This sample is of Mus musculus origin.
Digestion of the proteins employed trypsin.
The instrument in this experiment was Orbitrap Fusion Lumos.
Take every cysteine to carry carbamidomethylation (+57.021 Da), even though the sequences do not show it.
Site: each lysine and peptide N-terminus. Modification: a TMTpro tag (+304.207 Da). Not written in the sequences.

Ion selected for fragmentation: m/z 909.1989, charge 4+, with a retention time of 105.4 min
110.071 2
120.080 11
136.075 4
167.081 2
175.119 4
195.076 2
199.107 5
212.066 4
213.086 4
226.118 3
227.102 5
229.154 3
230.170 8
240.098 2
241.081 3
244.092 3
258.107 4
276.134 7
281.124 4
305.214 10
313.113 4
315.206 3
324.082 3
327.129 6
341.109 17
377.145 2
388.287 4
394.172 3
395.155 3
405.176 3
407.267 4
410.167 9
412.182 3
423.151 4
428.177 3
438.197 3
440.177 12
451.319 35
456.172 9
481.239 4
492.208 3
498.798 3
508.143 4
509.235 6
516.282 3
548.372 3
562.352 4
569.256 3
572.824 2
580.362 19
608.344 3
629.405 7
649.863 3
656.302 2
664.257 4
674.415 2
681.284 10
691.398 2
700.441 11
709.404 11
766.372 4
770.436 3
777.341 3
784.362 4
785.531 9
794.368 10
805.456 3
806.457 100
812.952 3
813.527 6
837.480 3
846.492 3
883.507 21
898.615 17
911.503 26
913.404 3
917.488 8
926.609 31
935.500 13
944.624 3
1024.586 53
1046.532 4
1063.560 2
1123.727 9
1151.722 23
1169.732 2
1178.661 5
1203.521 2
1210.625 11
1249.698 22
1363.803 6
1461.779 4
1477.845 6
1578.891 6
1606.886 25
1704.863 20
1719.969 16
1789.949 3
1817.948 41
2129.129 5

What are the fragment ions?
y1 = 451.319 | y2 = 580.362 | y3 = 709.404 | y4 = 806.457 | y5 = 935.500 | y6 = 1063.560 | y7 = 1210.625 | b5 = 911.503 | b6 = 1024.586 | b8 = 1178.661 | b9 = 1249.698 | b11 = 1461.779 | b13 = 1704.863 | b14 = 1817.948 | y2-H2O = 562.352 | y3-H2O = 691.398 | y5-H2O = 917.488 | y6-NH3 = 1046.532 | b3-H3PO4 = 629.405 | b3-H3PO4++ = 315.206 | b4-H3PO4 = 700.441 | b5-H3PO4 = 813.527 | b5-H3PO4++ = 407.267 | b6-H3PO4 = 926.609 | b9-H3PO4 = 1151.722 | b11-H3PO4 = 1363.803 | b12-H3PO4 = 1477.845 | b13-H3PO4 = 1606.886 | b14-H3PO4 = 1719.969 | a5 = 883.507 | a14 = 1789.949 | EP-CO internal = 199.107 | PD internal = 213.086 | PGA internal = 226.118 | EP internal = 227.102 | QE-H2O internal = 240.098 | NE internal = 244.092 | QE internal = 258.107 | FQ internal = 276.134 | PDN internal = 327.129 | FQE internal = 405.176 | PGAPD internal = 438.197 | PDNE internal = 456.172 | PS[Phospho]NE internal = 508.143 | PDNEL internal = 569.256 | immonium F = 120.080 | intact tag = 305.214

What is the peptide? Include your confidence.
RVS[Phospho]AILPGAPDNELPS[Phospho]NEVFQEPEEK
Conf.: almost certain, 99%
Lower-ranked matches: nothing close

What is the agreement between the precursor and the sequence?
Error in ppm: +0.1 (calculated m/z 909.1988).

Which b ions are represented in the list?
b5, b6, b8, b9, b11, b13 and b14.